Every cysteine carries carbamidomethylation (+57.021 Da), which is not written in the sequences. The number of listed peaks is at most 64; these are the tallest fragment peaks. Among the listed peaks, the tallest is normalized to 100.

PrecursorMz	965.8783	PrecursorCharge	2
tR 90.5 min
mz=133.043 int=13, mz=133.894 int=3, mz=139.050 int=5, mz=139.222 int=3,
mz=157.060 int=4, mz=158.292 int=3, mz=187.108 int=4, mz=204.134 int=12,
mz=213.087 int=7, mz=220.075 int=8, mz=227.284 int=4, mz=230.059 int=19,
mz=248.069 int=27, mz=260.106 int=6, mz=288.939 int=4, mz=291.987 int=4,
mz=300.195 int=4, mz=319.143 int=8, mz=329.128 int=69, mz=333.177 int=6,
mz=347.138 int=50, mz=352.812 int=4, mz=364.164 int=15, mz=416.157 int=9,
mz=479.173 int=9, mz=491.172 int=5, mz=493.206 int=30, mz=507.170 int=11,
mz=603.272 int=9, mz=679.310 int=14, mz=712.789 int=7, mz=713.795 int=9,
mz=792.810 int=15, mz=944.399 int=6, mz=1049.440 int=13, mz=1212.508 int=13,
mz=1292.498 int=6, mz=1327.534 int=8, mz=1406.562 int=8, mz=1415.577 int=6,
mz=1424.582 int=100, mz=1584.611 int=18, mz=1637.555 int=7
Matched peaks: 204.134 -> y2 +GK | 333.177 -> y3 +E | 493.206 -> y4 +C | 679.310 -> y6 +SV | 1049.440 -> y9 +D[Dehydrated]LC | 1212.508 -> y10 +Y | 1327.534 -> y11 +D | 1424.582 -> y12 +P | 712.789 -> y12 2+ | 1584.611 -> y13 +C | 792.810 -> y13 2+ | 248.069 -> b2 +CS | 347.138 -> b3 +V | 507.170 -> b4 +C | 187.108 -> y2-NH3 | 1406.562 -> y12-H2O | 230.059 -> b2-H2O | 329.128 -> b3-H2O | 133.043 -> a1 | 220.075 -> a2 | 319.143 -> a3 | 479.173 -> a4 | 213.087 -> int. PD | 260.106 -> int. VC
Possible sequences: {"CSVCPDYD[Dehydrated]LCSVCEGK": "strong"}
PTMs: dehydration on D8; Explained intensity: 81%; Backbone bonds with an ion: 10 of 15; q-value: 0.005; Organism: Homo sapiens

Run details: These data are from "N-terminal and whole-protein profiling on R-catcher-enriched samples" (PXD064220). Material from Homo sapiens was analysed. Conditions of this sample: material: cell line lysate, R-catcher-enriched proteins; treatment: R-catcher pull-down (N-terminal arginylation binder); extract: whole-protein tryptic digest, high-pH RPLC fractionated; fraction: high-pH fraction 11. Protein digestion was performed with trypsin. Instrument used: Q Exactive. Fragmentation used: HCD.